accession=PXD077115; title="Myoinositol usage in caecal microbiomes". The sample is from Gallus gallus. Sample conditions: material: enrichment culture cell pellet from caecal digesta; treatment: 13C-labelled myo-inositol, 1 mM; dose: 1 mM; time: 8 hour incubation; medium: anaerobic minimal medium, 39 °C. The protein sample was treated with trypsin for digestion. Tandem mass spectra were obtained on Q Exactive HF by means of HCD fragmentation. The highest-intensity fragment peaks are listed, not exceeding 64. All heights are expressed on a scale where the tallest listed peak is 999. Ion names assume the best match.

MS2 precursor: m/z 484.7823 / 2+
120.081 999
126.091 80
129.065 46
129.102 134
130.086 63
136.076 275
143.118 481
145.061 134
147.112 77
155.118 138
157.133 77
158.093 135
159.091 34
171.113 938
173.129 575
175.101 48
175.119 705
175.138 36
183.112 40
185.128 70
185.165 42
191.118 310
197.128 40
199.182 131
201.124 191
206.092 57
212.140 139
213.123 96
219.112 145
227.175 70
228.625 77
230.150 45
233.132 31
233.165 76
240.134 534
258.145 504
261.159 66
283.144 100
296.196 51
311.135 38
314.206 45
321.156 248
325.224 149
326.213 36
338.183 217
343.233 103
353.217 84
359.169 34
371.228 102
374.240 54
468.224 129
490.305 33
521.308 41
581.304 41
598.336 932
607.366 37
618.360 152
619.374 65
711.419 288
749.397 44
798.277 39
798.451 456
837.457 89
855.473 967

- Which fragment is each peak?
  y1 at 175.119; y2 at 338.183; y4 at 598.336; y5 at 711.419; y6 at 798.451; y7 at 855.473; b2 at 171.113; b3 at 258.145; b4 at 371.228; y1-NH3 at 158.093; y2-NH3 at 321.156; y3-NH3 at 468.224; y4-NH3 at 581.304; y7-H2O at 837.457; b3-H2O at 240.134; b4-H2O at 353.217; a2 at 143.118; a3 at 230.150; a4 at 343.233; int(GS) at 145.061; int(SL-CO) at 173.129; int(SL-H2O) at 183.112; int(LL-CO) at 199.182; int(SL) at 201.124; int(LL) at 227.175; int(LF-CO) at 233.165; int(LF) at 261.159; int(SLL-H2O) at 296.196; int(SLL) at 314.206; F immonium at 120.081; Y immonium at 136.076

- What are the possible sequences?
  LGSLLFYR [99%]